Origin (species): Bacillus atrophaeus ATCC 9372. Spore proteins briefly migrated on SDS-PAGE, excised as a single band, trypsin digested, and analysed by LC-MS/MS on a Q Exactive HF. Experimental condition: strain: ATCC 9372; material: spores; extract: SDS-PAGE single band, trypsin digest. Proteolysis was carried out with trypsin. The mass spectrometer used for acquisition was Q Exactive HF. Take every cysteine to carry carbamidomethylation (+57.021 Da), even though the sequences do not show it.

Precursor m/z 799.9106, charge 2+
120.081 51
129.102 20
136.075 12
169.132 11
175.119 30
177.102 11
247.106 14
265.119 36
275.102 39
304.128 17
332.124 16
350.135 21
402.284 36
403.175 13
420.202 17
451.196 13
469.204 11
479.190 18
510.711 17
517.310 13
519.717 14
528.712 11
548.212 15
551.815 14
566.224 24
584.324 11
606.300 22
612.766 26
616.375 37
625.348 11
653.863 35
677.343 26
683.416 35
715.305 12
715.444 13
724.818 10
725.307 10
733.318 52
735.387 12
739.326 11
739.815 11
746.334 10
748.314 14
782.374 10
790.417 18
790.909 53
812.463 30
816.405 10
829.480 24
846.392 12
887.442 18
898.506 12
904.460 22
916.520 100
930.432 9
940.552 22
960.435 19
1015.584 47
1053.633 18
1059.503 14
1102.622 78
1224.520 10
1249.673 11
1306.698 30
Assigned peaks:
  402.284 y3 +RVK
  517.310 y4 +D
  616.375 y5 +V
  715.444 y6 +V
  829.480 y7 +N
  916.520 y8 +S
  1015.584 y9 +V
  1102.622 y10 +S
  551.815 y10(2+)
  1249.673 y11 +F
  625.348 y11(2+)
  1306.698 y12 +G
  653.863 y12(2+)
  735.387 y13(2+) +Y
  350.135 b3 +EYG
  129.102 y1-H2O
  812.463 y7-NH3
  898.506 y8-H2O
  275.102 b2-H2O
  332.124 b3-H2O
  479.190 b4-H2O
  566.224 b5-H2O
  265.119 a2
  790.909 precursor-H2O(2+)
  120.081 imm. F
  136.075 imm. Y
Peptide call: EYGFSVSNVVDRVK - 99%
Modifications: none | Chemical formula: C71H111N19O23 | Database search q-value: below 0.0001 | Organism: Bacillus atrophaeus | Residues the ladder does not order: R12-K14